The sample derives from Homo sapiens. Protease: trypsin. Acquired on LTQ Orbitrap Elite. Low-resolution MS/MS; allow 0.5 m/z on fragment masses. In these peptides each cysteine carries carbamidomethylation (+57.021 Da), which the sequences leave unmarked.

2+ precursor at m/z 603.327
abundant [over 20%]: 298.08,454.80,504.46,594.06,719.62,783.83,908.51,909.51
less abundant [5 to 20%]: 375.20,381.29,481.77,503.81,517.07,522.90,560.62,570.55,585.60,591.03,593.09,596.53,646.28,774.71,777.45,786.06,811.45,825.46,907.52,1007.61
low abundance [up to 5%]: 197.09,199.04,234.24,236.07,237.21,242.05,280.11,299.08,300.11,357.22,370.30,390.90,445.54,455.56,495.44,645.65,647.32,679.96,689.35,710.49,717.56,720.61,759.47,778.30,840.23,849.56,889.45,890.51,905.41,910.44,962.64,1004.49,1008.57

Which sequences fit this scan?
TPVPSDIDISR[Label:13C(6)] (99%)

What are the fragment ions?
{"381.29": "y3", "811.45": "y7", "908.51": "y8", "454.80": "y8++", "504.46": "y9++", "199.04": "b2", "298.08": "b3", "710.49": "b7", "825.46": "b8", "890.51": "y8-H2O", "280.11": "b3-H2O", "594.06": "prec-H2O++", "909.51": "y8 13C"}